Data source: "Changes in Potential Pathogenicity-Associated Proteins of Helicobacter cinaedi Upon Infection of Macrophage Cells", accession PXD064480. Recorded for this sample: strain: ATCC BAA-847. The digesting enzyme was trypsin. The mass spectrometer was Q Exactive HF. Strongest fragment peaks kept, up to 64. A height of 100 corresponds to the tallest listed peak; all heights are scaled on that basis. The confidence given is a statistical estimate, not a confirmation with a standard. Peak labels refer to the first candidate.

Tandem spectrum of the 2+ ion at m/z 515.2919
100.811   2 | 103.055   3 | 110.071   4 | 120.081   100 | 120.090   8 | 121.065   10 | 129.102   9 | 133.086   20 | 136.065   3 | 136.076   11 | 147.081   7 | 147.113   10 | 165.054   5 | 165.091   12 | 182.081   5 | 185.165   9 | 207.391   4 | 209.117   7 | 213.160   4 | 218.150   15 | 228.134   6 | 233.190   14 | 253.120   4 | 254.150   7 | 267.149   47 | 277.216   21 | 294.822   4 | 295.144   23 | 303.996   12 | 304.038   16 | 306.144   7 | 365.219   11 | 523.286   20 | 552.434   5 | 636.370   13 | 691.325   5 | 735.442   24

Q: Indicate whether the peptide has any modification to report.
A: Modifications to report: none.

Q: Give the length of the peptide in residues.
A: Residue count: 9.

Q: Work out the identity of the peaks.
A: imm F 120.081, y1-18 129.102, y1 147.113, int(VI-28) 185.165, int(VI) 213.160, y2 218.150, a2 267.149, b2 295.144, int(SAF) 306.144, y3 365.219, y5 523.286, y6 636.370, y7 735.442

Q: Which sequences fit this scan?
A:
1. FFVISAFAK (secure, 99%)

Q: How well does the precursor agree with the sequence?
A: The m/z should be 515.2920 in theory, so the error is -0.2 ppm.